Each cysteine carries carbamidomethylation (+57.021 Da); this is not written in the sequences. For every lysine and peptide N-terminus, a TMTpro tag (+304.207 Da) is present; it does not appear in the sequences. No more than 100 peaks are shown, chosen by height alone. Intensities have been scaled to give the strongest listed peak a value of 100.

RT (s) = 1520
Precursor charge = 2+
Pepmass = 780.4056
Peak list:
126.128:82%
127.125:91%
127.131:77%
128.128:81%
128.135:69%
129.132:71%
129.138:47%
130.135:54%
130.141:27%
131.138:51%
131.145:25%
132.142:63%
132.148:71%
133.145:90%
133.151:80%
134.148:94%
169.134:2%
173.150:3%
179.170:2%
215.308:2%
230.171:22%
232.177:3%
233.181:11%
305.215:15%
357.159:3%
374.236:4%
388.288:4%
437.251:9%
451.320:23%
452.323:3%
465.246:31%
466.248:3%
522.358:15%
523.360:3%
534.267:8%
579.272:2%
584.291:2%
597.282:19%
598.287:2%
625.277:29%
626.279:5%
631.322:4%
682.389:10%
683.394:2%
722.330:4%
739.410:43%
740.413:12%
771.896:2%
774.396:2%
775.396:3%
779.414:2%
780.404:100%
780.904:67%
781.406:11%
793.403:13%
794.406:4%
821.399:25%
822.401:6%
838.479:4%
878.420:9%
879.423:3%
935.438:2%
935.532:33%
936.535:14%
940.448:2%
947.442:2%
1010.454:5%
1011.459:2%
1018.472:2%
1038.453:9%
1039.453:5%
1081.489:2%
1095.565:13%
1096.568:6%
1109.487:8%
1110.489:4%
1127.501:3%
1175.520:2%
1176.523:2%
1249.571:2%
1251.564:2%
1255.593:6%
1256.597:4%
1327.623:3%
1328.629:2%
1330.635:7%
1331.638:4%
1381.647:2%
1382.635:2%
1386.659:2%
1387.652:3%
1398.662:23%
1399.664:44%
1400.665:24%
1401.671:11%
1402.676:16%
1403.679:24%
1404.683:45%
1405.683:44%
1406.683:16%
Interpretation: CCPVGCAK 99%
Molecular formula: C52[13C]14H112N14[15N]4O18S3
Calculated monoisotopic mass: 1558.7915 Da
Explained intensity: 82%
Bonds covered: 7 of 7
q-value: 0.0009
Cleavage: one end was not made by the enzyme
Stretches of unproven order: none
Peak annotations: 126.128 is tag reporter, 127.125 is tag reporter, 127.131 is tag reporter, 128.128 is tag reporter, 128.135 is tag reporter, 129.132 is tag reporter, 129.138 is tag reporter, 130.135 is tag reporter, 130.141 is tag reporter, 131.138 is tag reporter, 131.145 is tag reporter, 132.142 is tag reporter, 132.148 is tag reporter, 133.145 is tag reporter, 133.151 is tag reporter, 134.148 is tag reporter, 305.215 is tag ion, 357.159 is internal CPV, 437.251 is a1, 451.320 is y1, 452.323 is y1 isotope, 465.246 is b1, 466.248 is b1 isotope, 522.358 is y2, 523.360 is y2 isotope, 597.282 is a2, 598.287 is a2 isotope, 625.277 is b2, 626.279 is b2 isotope, 682.389 is y3, 683.394 is y3 isotope, 722.330 is b3, 739.410 is y4, 740.413 is y4 isotope, 771.896 is precursor-NH3 2+, 780.404 is precursor 2+, 780.904 is precursor 2+ isotope, 781.406 is precursor 2+ 2nd isotope, 793.403 is a4, 794.406 is a4 isotope, 821.399 is b4, 822.401 is b4 isotope, 838.479 is y5, 878.420 is b5, 879.423 is b5 isotope, 935.532 is y6, 936.535 is y6 isotope, 1010.454 is a6, 1011.459 is a6 isotope, 1038.453 is b6, 1039.453 is b6 isotope, 1081.489 is a7, 1095.565 is y7, 1096.568 is y7 isotope, 1109.487 is b7, 1110.489 is b7 isotope

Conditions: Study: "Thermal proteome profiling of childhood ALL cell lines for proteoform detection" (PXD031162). The sample under study is from Homo sapiens. Sample conditions: material: cells; health: childhood B cell precursor acute lymphoblastic leukemia; extract: soluble protein after heat treatment; fraction: 57. The digest was prepared with trypsin. Instrument: Q Exactive HF; fragmentation: HCD.